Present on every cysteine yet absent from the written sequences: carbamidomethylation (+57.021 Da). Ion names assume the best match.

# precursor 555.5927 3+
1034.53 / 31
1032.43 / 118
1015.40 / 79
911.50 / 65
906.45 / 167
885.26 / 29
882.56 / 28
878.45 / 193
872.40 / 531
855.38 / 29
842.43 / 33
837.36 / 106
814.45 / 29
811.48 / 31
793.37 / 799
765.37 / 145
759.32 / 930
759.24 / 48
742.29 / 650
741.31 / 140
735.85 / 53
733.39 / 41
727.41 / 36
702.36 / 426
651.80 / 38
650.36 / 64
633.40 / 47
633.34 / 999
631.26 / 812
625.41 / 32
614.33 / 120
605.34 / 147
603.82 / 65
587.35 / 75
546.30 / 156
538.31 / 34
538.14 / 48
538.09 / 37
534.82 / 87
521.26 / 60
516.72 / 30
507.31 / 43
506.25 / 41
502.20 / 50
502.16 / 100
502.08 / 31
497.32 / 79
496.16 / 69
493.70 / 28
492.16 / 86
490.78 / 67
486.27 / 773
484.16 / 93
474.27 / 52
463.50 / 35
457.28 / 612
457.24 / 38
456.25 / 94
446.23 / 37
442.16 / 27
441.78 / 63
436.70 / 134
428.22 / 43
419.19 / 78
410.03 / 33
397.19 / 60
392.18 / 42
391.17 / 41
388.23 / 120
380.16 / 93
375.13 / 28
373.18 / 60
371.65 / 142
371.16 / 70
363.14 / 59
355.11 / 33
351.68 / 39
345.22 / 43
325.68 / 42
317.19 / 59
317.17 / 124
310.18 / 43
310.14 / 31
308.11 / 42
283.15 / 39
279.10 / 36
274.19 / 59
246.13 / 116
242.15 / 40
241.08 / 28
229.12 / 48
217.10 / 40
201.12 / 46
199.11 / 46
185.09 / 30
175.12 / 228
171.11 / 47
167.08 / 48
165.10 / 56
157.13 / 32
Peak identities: y_1 175.12, int(SI) 201.12, int(IQ) 242.15, y_2 274.19, int(FC) 308.11, b_5^2+ 317.17, y_5-NH3^2+ 371.65, b_3 373.18, y_5^2+ 380.16, y_3 388.23, b_6^2+ 397.19, y_6^2+ 436.70, b_4 486.27, y_7^2+ 516.72, a_5 605.34, y_4 631.26, b_5 633.34, y_5-NH3 742.29, y_5 759.32, a_6 765.37, b_6 793.37, y_6-NH3 855.38, y_6 872.40, a_7 878.45, b_7 906.45, y_7-NH3 1015.40, y_7 1032.43
Peptide: RESIFCIQY(ph)NVR
Assignment confidence: confident, 99%
Mods: phosphorylation on Y9; Chemical formula: C69H110N21O23PS; Error: +1.3 ppm; Explained intensity: 61%; Neutral mass: 1663.756 Da; Residues the ladder does not order: R1-S3

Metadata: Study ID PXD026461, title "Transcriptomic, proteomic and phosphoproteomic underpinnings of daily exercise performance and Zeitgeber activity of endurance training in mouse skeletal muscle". Sample from Mus musculus.